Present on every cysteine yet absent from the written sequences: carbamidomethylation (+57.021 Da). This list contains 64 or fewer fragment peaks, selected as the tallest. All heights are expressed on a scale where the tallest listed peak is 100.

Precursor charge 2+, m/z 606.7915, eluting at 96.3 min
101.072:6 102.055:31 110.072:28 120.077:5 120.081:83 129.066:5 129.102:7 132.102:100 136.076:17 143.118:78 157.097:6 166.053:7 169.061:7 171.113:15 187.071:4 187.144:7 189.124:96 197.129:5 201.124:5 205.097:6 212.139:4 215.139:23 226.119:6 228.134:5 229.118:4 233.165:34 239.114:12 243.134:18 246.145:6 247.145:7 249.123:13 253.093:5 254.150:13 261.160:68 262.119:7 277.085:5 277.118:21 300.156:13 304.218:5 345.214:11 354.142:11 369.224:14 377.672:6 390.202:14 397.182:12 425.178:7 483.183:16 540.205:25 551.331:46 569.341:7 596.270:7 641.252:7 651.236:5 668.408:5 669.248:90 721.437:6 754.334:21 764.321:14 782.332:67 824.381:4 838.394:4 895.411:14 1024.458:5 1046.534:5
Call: ADTHDEILEGL
Posterior probability: 0.99
Mods: none
Formula: C51H81N13O21
Theoretical neutral mass: 1211.5670 Da
Precursor error: +1.2 ppm
Backbone bonds with an ion: 8 of 10
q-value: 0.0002
From protein: Alpha-1-antitrypsin (SERPINA1, P01009)
Protein's organism: Homo sapiens
Measured neutral mass: 1211.568 Da
Order not shown by the fragments: A1-D2, T3-H4
Fragment matches: 102.055: imm E, 110.072: imm H, 132.102: y1, 169.061: b2-H2O, 171.113: y2-H2O, 187.071: b2, 189.124: y2, 300.156: y3-H2O, 354.142: internal DTH, 397.182: a4, 425.178: b4, 483.183: internal THDE, 540.205: b5, 641.252: a6, 651.236: b6-H2O, 669.248: b6, 754.334: a7, 764.321: b7-H2O, 782.332: b7, 895.411: b8, 1024.458: b9

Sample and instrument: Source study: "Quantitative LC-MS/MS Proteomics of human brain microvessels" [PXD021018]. Species sampled: Homo sapiens. Recorded for this sample: material: brain microvessels; extract: tryptic peptides (FASP). Digestion was done with trypsin. Mass spectrometer Q Exactive HF, fragmentation HCD.